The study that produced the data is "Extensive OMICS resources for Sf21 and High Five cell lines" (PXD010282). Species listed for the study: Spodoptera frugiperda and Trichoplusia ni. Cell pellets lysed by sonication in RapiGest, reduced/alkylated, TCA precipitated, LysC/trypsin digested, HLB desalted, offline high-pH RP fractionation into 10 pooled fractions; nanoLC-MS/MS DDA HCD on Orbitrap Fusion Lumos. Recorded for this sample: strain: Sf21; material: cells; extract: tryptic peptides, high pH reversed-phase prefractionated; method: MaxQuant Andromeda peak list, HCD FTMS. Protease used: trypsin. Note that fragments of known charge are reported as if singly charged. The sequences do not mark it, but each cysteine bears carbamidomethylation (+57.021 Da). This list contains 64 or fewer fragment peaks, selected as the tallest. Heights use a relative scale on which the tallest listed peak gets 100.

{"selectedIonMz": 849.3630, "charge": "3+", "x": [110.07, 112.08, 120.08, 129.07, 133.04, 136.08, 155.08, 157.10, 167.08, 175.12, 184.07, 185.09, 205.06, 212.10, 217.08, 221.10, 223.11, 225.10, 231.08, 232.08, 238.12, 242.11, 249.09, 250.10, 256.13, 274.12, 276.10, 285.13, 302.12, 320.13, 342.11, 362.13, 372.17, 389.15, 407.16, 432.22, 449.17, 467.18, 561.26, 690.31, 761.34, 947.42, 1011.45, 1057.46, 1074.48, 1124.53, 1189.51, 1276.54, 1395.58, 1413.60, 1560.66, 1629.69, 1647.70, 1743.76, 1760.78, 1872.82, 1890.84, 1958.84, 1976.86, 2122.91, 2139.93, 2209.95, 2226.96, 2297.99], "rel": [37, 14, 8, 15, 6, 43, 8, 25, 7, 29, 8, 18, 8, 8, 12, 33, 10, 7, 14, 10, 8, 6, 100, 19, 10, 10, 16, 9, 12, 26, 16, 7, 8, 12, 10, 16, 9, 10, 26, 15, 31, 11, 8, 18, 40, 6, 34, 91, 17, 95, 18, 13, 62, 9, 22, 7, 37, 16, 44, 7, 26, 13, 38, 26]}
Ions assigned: 175.12: y1, 432.22: y3, 561.26: y4, 690.31: y5, 761.34: y6, 1074.48: y9, 1189.51: y10, 1276.54: y11, 1413.60: y12, 1560.66: y13, 1647.70: y14, 1760.78: y15, 1976.86: y17, 2139.93: y18, 2226.96: y19, 2297.99: y20, 249.09: b2, 320.13: b3, 407.16: b4, 372.17: y6-18^2, 1057.46: y9-17, 1395.58: y12-18, 1629.69: y14-18, 1743.76: y15-17, 1958.84: y17-18, 2122.91: y18-17, 2209.95: y19-17, 185.09: b2-64, 231.08: b2-18, 302.12: b3-18, 389.15: b4-18, 221.10: a2, 217.08: internal SE, 225.10: internal HS, 285.13: internal FH, 467.18: internal SYSE, 110.07: immonium H, 120.08: immonium F, 136.08: immonium Y
Sequences that fit:
1. M(ox)TASYSEISFHSDQGQAEEQER [0.99]
Mods: oxidation on M1
Calculated monoisotopic mass: 2545.0663 Da
Error: +0.3 ppm
Matched intensity: 79%
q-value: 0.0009
Observed mass: 2545.067 Da
Residues whose order the peaks leave open: M1-T2, S6-E7, Q14-Q16, Q20-E21